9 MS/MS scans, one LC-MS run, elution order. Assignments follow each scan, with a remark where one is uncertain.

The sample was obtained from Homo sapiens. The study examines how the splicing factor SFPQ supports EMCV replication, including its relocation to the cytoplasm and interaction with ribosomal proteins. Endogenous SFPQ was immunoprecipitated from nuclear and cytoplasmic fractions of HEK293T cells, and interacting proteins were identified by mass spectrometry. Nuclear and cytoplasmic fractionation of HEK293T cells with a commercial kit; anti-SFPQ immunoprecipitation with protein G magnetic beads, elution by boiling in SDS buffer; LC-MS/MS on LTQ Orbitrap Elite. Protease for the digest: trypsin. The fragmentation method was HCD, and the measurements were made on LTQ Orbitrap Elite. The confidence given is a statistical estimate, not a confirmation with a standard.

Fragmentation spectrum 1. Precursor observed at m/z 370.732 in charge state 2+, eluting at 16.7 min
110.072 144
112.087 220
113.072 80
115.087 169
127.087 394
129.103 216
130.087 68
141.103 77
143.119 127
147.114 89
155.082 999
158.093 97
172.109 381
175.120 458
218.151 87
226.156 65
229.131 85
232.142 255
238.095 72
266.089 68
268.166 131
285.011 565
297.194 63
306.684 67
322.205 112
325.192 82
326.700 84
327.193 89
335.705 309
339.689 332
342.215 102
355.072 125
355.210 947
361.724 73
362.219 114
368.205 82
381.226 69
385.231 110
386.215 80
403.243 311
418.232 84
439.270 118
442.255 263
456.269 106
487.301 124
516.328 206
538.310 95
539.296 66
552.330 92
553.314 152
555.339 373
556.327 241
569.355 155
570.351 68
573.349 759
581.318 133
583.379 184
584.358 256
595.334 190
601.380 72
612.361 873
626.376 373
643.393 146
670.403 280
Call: PGVVGRR - 35%; else VAARAPR - 25%; else something unlisted - 40%
More than one peptide fits the precursor and some of the fragments.
Ion assignments (best match):
  112.087 imm. R-NH3
  127.087 a2
  155.082 b2
  158.093 y1-NH3
  175.120 y1
  226.156 a3
  322.205 y6++
  361.724 precursor-H2O++
  362.219 precursor-NH3++
  569.355 y5-NH3
  626.376 y6-NH3

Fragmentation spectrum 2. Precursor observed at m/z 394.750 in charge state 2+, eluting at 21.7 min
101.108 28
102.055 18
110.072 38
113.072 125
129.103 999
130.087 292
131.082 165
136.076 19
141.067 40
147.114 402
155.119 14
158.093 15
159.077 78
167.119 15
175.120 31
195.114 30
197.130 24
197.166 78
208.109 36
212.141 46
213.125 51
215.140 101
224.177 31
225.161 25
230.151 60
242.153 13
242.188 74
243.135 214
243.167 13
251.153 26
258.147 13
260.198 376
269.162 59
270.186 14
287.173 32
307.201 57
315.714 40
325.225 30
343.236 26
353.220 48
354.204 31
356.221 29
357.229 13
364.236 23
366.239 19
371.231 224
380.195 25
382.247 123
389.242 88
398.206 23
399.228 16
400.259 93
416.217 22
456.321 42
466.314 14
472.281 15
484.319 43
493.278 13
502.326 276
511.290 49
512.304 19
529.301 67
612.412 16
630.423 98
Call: GTKLEIK - 99%
Modifications: none
Calculated mass: 787.4804 Da
Ion assignments:
  101.108 imm. K
  102.055 imm. E
  129.103 y1-H2O
  130.087 y1-NH3
  131.082 a2
  141.067 b2-H2O
  147.114 y1
  159.077 b2
  212.141 int TK-H2O
  215.140 int LE-CO
  230.151 int TK
  242.188 y2-H2O
  243.135 int LE
  260.198 y2
  269.162 b3-H2O
  287.173 b3
  307.201 y5-NH3++
  315.714 y5++
  325.225 int TKL-H2O
  343.236 int TKL
  356.221 int LEI
  357.229 y6-H2O++
  366.239 y6++
  371.231 y3-H2O
  382.247 b4-H2O
  389.242 y3
  400.259 b4
  472.281 int TKLE
  484.319 y4-H2O
  502.326 y4
  511.290 b5-H2O
  529.301 b5
  612.412 y5-H2O
  630.423 y5

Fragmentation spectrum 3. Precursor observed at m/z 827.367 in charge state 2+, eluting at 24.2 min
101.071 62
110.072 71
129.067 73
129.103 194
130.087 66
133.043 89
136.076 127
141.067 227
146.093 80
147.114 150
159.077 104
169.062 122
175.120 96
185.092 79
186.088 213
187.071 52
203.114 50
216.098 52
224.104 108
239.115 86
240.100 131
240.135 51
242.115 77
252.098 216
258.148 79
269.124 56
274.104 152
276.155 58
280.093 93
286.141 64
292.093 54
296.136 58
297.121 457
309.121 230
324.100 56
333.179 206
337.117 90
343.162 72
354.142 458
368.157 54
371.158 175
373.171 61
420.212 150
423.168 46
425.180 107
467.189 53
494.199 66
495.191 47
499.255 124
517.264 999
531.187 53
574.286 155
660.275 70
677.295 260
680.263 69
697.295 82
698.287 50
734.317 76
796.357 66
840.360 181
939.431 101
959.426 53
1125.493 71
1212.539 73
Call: QQGASGE[+57.0215]VYC[+57.0215]PSGEK - 30%; else something unlisted - 70%
Ion assignments:
  101.071 a1
  129.067 int GA
  129.103 y1-H2O
  130.087 y1-NH3
  133.043 imm. C(cam)
  136.076 imm. Y
  141.067 int AS-H2O
  147.114 y1
  159.077 int AS
  169.062 int GE-H2O
  185.092 int PS
  186.088 int QG
  187.071 int GE
  216.098 int GAS
  224.104 int PSG-H2O
  239.115 b2-H2O
  240.100 b2-NH3
  242.115 int PSG
  258.148 y2-H2O
  274.104 int SGE
  276.155 y2
  286.141 int E[+57.0215]V
  296.136 b3-H2O
  297.121 b3-NH3
  324.100 int YC[+57.0215]
  333.179 y3
  343.162 int GE[+57.0215]V
  368.157 b4-NH3
  371.158 int PSGE
  420.212 y4
  499.255 y5-H2O
  517.264 y5
  660.275 y6-NH3
  677.295 y6
  697.295 b7-H2O
  796.357 b8-H2O
  840.360 y7
  939.431 y8
  959.426 b9-H2O
  1125.493 y9

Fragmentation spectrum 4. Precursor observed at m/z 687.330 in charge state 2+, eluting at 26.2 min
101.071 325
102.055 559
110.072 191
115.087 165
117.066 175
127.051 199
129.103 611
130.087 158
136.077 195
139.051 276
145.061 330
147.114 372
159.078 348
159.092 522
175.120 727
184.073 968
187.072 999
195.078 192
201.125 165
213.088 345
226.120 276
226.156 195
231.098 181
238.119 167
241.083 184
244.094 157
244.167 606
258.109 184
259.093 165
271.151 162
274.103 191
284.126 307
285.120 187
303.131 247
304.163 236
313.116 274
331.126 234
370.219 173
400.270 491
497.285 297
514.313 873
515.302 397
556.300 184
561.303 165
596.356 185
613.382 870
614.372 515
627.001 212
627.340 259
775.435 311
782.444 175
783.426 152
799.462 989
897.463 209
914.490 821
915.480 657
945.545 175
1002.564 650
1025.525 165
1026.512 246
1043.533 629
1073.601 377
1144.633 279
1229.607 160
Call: GSGEQ[+0.9840]DWVNRPK - 98%
Modifications: deamidation on Q5
Calculated mass: 1372.6371 Da
Source protein: Interferon regulatory factor 2-binding protein 2 (IRF2BP2, Q7Z5L9)
Ion assignments:
  102.055 imm. E
  117.066 a2
  127.051 b2-H2O
  129.103 y1-H2O
  130.087 y1-NH3
  145.061 b2
  147.114 y1
  159.078 int GE-CO
  159.092 imm. W
  184.073 b3-H2O
  187.072 int GE
  226.156 y2-H2O
  231.098 int EQ[+0.9840]-CO
  241.083 int EQ[+0.9840]-H2O
  244.167 y2
  259.093 int EQ[+0.9840]
  271.151 int NR
  274.103 int SGE
  303.131 a4
  313.116 b4-H2O
  331.126 b4
  370.219 int VNR
  400.270 y3
  497.285 y4-NH3
  514.313 y4
  556.300 int WVNR
  596.356 y5-NH3
  613.382 y5
  799.462 y6
  897.463 y7-NH3
  914.490 y7
  1025.525 y8-H2O
  1026.512 y8-NH3
  1043.533 y8
  1229.607 y10

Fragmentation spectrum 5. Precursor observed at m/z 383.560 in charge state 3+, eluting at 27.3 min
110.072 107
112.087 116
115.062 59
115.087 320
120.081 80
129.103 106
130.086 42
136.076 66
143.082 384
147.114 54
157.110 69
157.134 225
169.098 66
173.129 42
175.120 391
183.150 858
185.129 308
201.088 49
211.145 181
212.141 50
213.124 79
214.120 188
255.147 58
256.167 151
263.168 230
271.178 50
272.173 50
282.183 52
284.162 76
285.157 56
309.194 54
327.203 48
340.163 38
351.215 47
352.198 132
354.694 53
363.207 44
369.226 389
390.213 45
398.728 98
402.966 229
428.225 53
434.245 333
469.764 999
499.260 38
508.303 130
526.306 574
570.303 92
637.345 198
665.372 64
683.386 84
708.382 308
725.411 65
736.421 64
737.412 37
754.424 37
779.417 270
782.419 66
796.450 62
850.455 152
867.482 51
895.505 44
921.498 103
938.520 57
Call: PLAAAAERPPR - 90%
Modifications: none
Calculated mass: 1147.6462 Da
Source protein: Interferon regulatory factor 2-binding protein 2 (IRF2BP2, Q7Z5L9)
Ion assignments:
  112.087 imm. R-NH3
  115.087 int AA-CO
  143.082 int AA
  157.110 y1-H2O
  157.134 int LA-CO
  175.120 y1
  183.150 a2
  185.129 int LA
  201.088 int AE
  211.145 b2
  214.120 int AAA
  255.147 y2-NH3
  256.167 int LAA
  263.168 y4++
  272.173 y2
  282.183 b3
  285.157 int AAAA
  327.203 int LAAA
  351.215 y3-H2O
  352.198 y3-NH3
  354.694 y6-NH3++
  363.207 y6++
  369.226 y3
  390.213 y7-NH3++
  398.728 y7++
  428.225 int AAER
  434.245 y8++
  469.764 y9++
  508.303 y4-NH3
  526.306 y10++
  637.345 y5-NH3
  708.382 y6-NH3
  725.411 y6
  779.417 y7-NH3
  796.450 y7
  850.455 y8-NH3
  867.482 y8
  921.498 y9-NH3
  938.520 y9

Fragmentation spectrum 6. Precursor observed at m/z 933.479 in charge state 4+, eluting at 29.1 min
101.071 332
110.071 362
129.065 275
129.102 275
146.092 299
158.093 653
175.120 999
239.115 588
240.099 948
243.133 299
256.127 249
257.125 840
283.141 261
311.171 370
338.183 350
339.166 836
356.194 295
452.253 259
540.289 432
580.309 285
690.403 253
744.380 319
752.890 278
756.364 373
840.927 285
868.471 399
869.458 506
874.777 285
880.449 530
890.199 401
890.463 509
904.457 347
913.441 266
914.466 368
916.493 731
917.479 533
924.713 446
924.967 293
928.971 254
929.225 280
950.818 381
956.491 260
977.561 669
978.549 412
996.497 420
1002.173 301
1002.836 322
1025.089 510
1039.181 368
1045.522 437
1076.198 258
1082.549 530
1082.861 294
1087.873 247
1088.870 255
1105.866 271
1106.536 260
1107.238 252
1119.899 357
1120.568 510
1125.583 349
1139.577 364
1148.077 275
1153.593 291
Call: QQVLEQHLDMGRPPVPAEAEHRPESTTRPGPNR at M+1 - 90%
Modifications: none
Calculated mass: 3728.8554 Da
Source protein: Genetic suppressor element 1 (GSE1, Q14687)
Ion assignments:
  101.071 a1
  110.071 imm. H
  158.093 y1-NH3
  175.120 y1
  239.115 b2-H2O
  240.099 b2-NH3
  243.133 int LE
  257.125 b2
  338.183 b3-H2O
  339.166 b3-NH3
  356.194 b3
  452.253 b4-NH3
  540.289 y5
  580.309 b5-H2O
  744.380 y13-NH3++
  752.890 y13++
  880.449 y24+++
  928.971 precursor-NH3++++
  929.225 precursor-NH3++++ M+1
  956.491 y26+++
  1002.173 y27+++
  1087.873 y29+++
  1139.577 y21-NH3++
  1148.077 y21++

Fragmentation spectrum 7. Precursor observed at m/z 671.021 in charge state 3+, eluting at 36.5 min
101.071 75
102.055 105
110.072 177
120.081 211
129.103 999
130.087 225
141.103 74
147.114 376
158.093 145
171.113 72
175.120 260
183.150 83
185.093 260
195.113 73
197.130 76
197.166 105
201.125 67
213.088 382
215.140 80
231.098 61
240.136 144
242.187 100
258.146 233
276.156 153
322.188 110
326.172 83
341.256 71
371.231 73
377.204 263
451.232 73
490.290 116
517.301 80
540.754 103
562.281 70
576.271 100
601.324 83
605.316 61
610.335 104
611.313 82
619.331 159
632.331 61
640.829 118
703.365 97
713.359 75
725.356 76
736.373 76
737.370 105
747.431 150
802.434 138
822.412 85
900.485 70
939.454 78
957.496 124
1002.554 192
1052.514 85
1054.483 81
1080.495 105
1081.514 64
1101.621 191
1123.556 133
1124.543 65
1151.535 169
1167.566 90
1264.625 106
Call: PDLQRPDEEAIKEITEK - 99%
Modifications: none
Calculated mass: 2010.0269 Da
Source protein: SNW domain-containing protein 1 (SNW1, Q13573)
Ion assignments:
  101.071 imm. Q
  102.055 imm. E
  129.103 y1-H2O
  130.087 y1-NH3
  147.114 y1
  185.093 a2
  213.088 b2
  258.146 y2-H2O
  276.156 y2
  326.172 b3
  371.231 int IKE
  377.204 y3
  490.290 y4
  540.754 b9++
  576.271 b10++
  601.324 y5-H2O
  610.335 b5
  619.331 y5
  747.431 y6
  822.412 b7
  957.496 y16++
  1080.495 b9
  1151.535 b10
  1264.625 b11

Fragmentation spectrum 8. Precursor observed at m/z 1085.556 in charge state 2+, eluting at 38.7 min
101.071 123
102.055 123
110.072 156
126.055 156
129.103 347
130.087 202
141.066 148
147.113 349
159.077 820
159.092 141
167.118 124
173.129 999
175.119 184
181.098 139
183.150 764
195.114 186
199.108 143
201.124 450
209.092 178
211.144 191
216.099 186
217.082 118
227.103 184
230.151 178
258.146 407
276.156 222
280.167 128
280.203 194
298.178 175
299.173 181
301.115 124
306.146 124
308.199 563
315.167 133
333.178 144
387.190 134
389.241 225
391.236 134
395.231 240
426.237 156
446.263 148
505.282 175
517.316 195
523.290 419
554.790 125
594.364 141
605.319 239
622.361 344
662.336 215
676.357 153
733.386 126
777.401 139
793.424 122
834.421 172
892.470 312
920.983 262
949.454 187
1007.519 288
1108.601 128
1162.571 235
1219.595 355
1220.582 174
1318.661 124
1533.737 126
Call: TVEPPISQVGNVD[+57.0215]TASELEK - 55%; else TVEPPISQVGNVDTASELE[+57.0215]K - 10%; else TVEPPISQVGNVDTASE[+57.0215]LEK - 5%; else something unlisted - 30%
The site of the modification is ambiguous.
Ion assignments (best match):
  101.071 imm. Q
  102.055 imm. E
  129.103 y1-H2O
  130.087 y1-NH3
  147.113 y1
  173.129 a2
  201.124 b2
  258.146 y2-H2O
  276.156 y2
  280.167 int PIS-H2O
  298.178 int PIS
  308.199 int PPI
  315.167 int SQV
  389.241 y3
  395.231 int PPIS
  426.237 int PISQ
  523.290 int PPISQ
  605.319 y5
  622.361 int PPISQV
  676.357 y6
  777.401 y7
  920.983 y17++
  949.454 y8
  1162.571 y10
  1219.595 y11
  1318.661 y12
  1533.737 y14

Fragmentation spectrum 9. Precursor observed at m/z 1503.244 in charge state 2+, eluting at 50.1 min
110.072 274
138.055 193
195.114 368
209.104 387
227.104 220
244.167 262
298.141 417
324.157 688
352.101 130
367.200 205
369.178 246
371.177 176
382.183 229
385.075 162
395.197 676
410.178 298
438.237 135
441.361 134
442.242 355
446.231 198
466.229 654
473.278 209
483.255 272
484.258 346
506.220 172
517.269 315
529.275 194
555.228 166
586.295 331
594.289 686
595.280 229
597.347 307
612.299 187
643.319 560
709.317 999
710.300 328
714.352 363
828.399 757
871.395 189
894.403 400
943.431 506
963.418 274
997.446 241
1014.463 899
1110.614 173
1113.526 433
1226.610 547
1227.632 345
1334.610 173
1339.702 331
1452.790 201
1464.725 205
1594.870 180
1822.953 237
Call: TTPPEAAQN[+0.9840]GQSPMAALILVADNAGGSHASK - 75%; else TTPPEAAQNGQ[+0.9840]SPMAALILVADNAGGSHASK - 5%; else TTPPEAAQ[+0.9840]NGQSPMAALILVADNAGGSHASK - 5%
Source protein: Interferon regulatory factor 2-binding protein 2 (IRF2BP2, Q7Z5L9)
Ion assignments (best match):
  110.072 imm. H
  298.141 int PEA
  324.157 int PPE
  369.178 int PEAA
  371.177 int PMAA
  395.197 int PPEA
  442.242 y4
  466.229 int PPEAA
  484.258 int PMAAL
  529.275 y5
  586.295 y6
  594.289 int PPEAAQ
  597.347 int PMAALI
  643.319 y7
  714.352 y8
  828.399 y9
  943.431 y10
  997.446 y11-NH3
  1014.463 y11
  1113.526 y12
  1226.610 y13
  1339.702 y14
  1452.790 y15
  1594.870 y17
  1822.953 y19